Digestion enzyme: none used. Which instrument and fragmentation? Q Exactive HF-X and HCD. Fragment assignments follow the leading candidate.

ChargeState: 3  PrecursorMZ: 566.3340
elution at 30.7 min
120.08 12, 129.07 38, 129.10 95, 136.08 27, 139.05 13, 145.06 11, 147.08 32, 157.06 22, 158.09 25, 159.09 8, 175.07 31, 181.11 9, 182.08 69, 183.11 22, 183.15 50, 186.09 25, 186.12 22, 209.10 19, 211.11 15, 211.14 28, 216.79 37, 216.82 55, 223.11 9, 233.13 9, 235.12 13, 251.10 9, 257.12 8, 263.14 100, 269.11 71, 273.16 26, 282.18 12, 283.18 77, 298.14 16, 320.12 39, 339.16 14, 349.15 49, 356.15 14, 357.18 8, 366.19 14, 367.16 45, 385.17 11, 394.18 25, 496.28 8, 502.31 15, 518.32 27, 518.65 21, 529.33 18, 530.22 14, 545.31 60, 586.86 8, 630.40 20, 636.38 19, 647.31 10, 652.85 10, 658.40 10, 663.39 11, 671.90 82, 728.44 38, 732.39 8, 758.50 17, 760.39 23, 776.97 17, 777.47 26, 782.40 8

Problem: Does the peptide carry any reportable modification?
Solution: None to report.

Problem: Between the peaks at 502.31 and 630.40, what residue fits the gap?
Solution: Observed 128.09, residue mass 128.09, matched to lysine (K).

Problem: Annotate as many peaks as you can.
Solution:
y1 +Q 147.08
y4 +KRA 502.31
y5 +K 630.40
y6 +K 758.50
y8²⁺ +LW 529.33
y9²⁺ +D 586.86
y10²⁺ +V 636.38
y11²⁺ +A 671.90
y12²⁺ +L 728.44
y13²⁺ +P 776.97
b2 +GS 145.06
y1-H2O 129.07
y11-NH3²⁺ 663.39
imm W 159.09
y13²⁺ isotope 777.47

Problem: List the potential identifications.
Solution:
#1 GSPLAVDLWKKKRAQ, 0.99

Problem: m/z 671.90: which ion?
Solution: The peak at m/z 671.90 is the ion y11²⁺, which here means the last 11 residues (AVDLWKKKRAQ), charge 2+.

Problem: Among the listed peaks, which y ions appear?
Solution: y1, y4, y5, y6, y8, y9, y10, y11, y12 and y13.

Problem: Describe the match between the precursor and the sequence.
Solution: Error in ppm: +1.0 (calculated m/z 566.3334).

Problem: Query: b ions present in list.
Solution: b2.